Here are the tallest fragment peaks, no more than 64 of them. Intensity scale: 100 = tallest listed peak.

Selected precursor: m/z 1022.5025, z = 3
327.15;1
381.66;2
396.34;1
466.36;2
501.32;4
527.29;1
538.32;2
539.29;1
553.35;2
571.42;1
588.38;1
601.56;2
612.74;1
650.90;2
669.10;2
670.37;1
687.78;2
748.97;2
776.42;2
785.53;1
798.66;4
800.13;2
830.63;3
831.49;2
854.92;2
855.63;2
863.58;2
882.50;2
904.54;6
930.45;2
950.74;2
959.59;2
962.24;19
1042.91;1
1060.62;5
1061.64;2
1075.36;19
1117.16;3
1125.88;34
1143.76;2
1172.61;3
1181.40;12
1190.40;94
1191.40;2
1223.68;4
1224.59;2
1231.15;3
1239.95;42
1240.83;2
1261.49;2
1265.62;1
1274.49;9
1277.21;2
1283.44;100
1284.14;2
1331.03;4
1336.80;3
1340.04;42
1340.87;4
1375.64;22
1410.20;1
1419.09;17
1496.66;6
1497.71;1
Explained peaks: 501.32 = b5 | 669.10 = y11++ | 748.97 = y12++ | 798.66 = y13++ | 830.63 = y7 | 831.49 = y7 13C | 854.92 = y14++ | 904.54 = y15++ | 959.59 = y8 | 962.24 = y16++ | 1060.62 = y9 | 1061.64 = y9 13C | 1075.36 = y18++ | 1125.88 = y19++ | 1181.40 = y20-H2O++ | 1190.40 = y20++ | 1223.68 = y10 | 1224.59 = y10 13C | 1239.95 = y21++ | 1274.49 = y22-H2O++ | 1283.44 = y22++ | 1331.03 = y23-H2O++ | 1336.80 = y11 | 1340.04 = y23++ | 1375.64 = y24++ | 1419.09 = y25++ | 1496.66 = y12 | 1497.71 = y12 13C
Peptide matches:
1. NDSALSVETLLDVLVC(cam)LYTEC(cam)SHSALR: very high, 99%
Mods: carbamidomethylation on C16 and carbamidomethylation on C21
Formula: C130H213N35O46S2
Mass error: +0.4 ppm
Protein match: Serine/threonine-protein kinase MRCK beta (Cdc42bpb, Q7TT50)
Organism: Mus musculus
Measured neutral mass: 3064.486 Da

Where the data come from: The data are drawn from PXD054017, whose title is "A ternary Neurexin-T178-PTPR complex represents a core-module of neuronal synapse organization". Species listed for the study: Mus musculus and Rattus norvegicus. Sample conditions: material: brain membrane fraction; treatment: affinity purification with anti-XKR6; method: Orbitrap Elite, CID top10. Cleaved with trypsin. Expect fragment mass errors of up to 0.5 m/z.